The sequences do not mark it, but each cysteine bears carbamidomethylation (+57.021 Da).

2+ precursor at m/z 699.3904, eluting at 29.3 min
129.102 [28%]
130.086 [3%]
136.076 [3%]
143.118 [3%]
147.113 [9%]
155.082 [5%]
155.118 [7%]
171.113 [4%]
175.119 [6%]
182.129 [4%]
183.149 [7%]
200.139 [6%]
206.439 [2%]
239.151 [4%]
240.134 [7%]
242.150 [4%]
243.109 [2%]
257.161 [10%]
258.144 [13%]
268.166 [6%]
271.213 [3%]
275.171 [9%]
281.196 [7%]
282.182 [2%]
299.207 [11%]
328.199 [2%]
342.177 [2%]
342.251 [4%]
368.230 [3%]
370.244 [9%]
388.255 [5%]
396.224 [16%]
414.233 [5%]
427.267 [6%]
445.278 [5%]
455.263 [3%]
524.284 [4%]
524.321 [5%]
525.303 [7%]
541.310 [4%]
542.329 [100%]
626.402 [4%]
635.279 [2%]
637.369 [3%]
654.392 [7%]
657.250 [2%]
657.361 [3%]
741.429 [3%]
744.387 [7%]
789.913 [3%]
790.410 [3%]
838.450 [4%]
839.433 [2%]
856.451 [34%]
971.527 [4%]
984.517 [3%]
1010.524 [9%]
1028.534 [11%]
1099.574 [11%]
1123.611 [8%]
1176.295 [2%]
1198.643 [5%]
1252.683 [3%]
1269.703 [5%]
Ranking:
1. KAVAGNISDPGLQK [very high, 99%]
PTMs: none
Molecular formula: C60H104N18O20
Explained intensity: 83%
Bonds covered: 12 of 13
Measured neutral mass: 1396.766 Da
Order taken from the database: K1-A2
Assigned peaks: 129.102 [y1-H2O], 130.086 [y1-NH3], 143.118 [int AV-CO], 147.113 [y1], 155.082 [int PG], 171.113 [int AV], 182.129 [b2-H2O], 200.139 [b2], 242.150 [int LQ], 243.109 [int AGN], 257.161 [y2-H2O], 258.144 [y2-NH3], 268.166 [int PGL], 271.213 [a3], 275.171 [y2], 281.196 [b3-H2O], 282.182 [b3-NH3], 299.207 [b3], 342.177 [int VAGN], 342.251 [a4], 370.244 [b4], 388.255 [y3], 396.224 [int PGLQ], 427.267 [b5], 445.278 [y4], 524.284 [b6-NH3], 525.303 [y5-NH3], 541.310 [b6], 542.329 [y5], 626.402 [a7], 637.369 [b7-NH3], 654.392 [b7], 657.361 [y6], 741.429 [b8], 744.387 [y7], 839.433 [b9-NH3], 856.451 [b9], 1010.524 [b11], 1028.534 [y10], 1099.574 [y11], 1123.611 [b12], 1198.643 [y12]

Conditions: Sample source (organism): Homo sapiens. The sample: clinical group: histologically normal; time: adult; material: platelets; extract: SDS-PAGE gel protein fractionation; method: gel fractionation, LTQ Orbitrap Elite; fraction: 15. MS/MS fragmentation: HCD.